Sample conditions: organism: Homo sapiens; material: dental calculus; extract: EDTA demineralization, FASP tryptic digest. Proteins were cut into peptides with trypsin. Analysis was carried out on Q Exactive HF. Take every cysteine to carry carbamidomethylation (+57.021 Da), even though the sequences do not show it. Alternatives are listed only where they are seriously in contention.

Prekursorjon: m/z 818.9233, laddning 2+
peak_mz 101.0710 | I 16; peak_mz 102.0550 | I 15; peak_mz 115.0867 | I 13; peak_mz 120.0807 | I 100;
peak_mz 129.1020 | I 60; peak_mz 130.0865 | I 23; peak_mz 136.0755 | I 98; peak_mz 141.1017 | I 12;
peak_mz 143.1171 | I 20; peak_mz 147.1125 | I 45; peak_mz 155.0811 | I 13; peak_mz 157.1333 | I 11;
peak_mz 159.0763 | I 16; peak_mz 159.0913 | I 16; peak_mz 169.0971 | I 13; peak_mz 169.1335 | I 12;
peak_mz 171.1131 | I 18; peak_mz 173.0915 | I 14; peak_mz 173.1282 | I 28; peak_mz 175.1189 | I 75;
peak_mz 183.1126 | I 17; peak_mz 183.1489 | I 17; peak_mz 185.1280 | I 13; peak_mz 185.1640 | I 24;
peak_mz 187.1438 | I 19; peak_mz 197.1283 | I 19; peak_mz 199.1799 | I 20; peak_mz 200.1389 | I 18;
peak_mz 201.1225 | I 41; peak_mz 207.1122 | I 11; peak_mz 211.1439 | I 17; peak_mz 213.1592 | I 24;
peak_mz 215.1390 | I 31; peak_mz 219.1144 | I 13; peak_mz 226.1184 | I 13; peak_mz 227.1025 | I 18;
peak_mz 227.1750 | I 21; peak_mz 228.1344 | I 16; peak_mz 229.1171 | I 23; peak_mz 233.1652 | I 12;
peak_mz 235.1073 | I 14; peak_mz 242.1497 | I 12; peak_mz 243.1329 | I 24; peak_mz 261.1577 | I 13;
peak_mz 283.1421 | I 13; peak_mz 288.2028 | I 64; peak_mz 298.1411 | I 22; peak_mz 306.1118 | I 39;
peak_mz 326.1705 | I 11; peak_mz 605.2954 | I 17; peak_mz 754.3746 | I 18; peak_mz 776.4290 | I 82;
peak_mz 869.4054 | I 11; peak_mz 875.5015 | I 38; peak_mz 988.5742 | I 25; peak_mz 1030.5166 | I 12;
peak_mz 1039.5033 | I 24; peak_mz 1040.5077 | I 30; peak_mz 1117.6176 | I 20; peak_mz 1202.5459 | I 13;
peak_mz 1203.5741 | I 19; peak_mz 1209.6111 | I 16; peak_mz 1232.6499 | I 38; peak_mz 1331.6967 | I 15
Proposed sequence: TGM[Oxidation]VDEIVPLYDLR, 0.90
Modifications: oxidation on M3
Chemical formula: C72H117N17O24S
Matched intensity: 32%
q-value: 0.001
Neutral mass: 1635.832 Da
Order not fixed by the main ion series: T1-G2, P9-D12
Annotated peaks: 102.0550 is imm. E, 136.0755 is imm. Y, 159.0763 is b2, 175.1189 is y1, 288.2028 is y2, 306.1118 is b3, 776.4290 is y6, 875.5015 is y7, 988.5742 is y8, 1117.6176 is y9, 1232.6499 is y10